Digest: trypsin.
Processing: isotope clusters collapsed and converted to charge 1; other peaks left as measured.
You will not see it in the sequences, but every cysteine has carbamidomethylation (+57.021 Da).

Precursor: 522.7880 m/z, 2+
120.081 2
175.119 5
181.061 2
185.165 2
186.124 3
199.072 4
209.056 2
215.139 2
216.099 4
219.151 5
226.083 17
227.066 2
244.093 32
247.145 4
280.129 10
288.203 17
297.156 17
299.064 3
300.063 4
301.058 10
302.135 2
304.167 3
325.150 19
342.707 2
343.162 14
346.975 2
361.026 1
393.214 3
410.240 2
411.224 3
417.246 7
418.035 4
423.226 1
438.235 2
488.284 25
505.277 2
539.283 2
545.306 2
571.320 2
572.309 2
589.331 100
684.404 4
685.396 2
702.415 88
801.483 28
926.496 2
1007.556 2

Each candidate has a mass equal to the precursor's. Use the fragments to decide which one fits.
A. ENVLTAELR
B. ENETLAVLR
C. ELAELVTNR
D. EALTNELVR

A, i.e. ENVLTAELR. How many b and y ions match? 9 for A, 4 for B, 1 for C and 1 for D.

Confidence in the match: 99%
Marked peaks:
- y1, 175.119
- int. LT, 215.139
- a2, 216.099
- b2-H2O, 226.083
- b2-NH3, 227.066
- b2, 244.093
- y2, 288.203
- int. TAE, 302.135
- b3-H2O, 325.150
- y6-H2O++, 342.707
- b3, 343.162
- y3, 417.246
- b4-H2O, 438.235
- y4, 488.284
- b5-H2O, 539.283
- y5-H2O, 571.320
- y5-NH3, 572.309
- y5, 589.331
- y6-H2O, 684.404
- y6, 702.415
- y7, 801.483